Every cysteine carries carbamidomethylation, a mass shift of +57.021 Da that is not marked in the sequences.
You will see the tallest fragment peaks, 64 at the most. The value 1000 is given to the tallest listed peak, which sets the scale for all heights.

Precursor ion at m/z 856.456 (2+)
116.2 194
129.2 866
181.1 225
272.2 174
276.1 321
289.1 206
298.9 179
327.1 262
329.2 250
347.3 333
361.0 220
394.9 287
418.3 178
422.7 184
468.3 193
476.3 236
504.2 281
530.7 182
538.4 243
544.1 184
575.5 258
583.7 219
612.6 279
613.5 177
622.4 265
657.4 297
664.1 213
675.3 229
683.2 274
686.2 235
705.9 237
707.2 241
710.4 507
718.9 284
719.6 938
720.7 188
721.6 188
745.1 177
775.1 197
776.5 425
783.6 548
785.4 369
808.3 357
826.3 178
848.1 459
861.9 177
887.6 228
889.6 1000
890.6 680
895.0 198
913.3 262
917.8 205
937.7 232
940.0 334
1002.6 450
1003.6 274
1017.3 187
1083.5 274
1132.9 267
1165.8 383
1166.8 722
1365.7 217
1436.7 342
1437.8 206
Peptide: FKAEAYILTKEEGGR
Assignment confidence: 0.99
Modifications: none
Formula: C77H122N20O24
Monoisotopic mass: 1710.8941 Da
Share of listed intensity explained: 35%
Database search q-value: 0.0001
Observed mass: 1710.897 Da
Stretches of unproven order: F1-K2, A5-Y6, K10-E11, E12-R15
Annotated peaks:
272.2 y3-NH3
276.1 b2
329.2 b3-H2O
347.3 b3
418.3 y4
476.3 b4
657.4 y6-H2O
675.3 y6
710.4 b6
718.9 y13 2+
776.5 y7
889.6 y8
890.6 y8 isotope
1002.6 y9
1003.6 y9 isotope
1165.8 y10 or b10
1365.7 y12
1436.7 y13
1437.8 y13 isotope

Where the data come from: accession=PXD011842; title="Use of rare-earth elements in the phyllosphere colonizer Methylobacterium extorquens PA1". Sample organism: Methylorubrum extorquens PA1. Sample details: strain: PA1; material: bacterial cells. The peptides come from proteins digested with trypsin. Recorded with HCD fragmentation (instrument: Orbitrap Fusion). Low-resolution MS/MS; allow 0.5 m/z on fragment masses.